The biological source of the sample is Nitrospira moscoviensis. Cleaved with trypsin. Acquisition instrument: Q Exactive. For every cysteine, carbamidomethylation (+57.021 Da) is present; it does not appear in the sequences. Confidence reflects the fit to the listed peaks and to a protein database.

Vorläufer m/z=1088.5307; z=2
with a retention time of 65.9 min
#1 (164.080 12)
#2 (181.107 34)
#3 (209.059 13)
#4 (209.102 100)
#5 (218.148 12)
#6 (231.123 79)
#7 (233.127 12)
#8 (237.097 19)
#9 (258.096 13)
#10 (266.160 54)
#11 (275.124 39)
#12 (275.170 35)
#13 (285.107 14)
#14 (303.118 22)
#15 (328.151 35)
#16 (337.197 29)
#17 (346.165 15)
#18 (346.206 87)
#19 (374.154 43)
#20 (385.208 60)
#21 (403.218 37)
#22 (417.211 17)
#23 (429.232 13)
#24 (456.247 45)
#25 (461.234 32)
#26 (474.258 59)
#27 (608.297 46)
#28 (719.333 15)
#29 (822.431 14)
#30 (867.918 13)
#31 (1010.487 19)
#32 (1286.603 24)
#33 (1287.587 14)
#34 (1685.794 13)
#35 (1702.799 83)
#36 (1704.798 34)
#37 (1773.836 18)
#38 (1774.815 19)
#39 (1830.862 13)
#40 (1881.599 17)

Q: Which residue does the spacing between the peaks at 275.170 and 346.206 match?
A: Measured gap 71.036 versus residue mass 71.037: a match to alanine (A).

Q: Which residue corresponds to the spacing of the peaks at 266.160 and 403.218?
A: That is a gap of 137.058, so it matches histidine (H) (residue mass 137.059).

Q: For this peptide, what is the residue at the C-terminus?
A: Lysine, symbol K.

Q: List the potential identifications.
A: {"KHHAPYGVFEGMTIFDAGAK": "confident"}

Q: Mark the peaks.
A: internal HA at 209.102; y4+ at 346.206; y16+ at 1702.799; b3-H2O+ at 385.208; b4+ at 474.258; b2+ at 266.160; y6+ at 608.297; b4-H2O+ at 456.247; internal HH at 275.124; b3+ at 403.218; y3+ at 275.170; internal HA-CO at 181.107; y5+ at 461.234; y12+ at 1286.603; y10+ at 1010.487; y17+ at 1773.836; internal PYGV at 417.211; b13-H2O++ at 719.333; y8+ at 822.431; y16-NH3+ at 1685.794; b16+ at 1830.862; y2+ at 218.148

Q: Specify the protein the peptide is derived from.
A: Putative Nitrite oxidoreductase, beta subunit (NITMOv2_4027, A0A0K2GHK9), residues 100 to 119 (not unique: other genes encoding it, 4).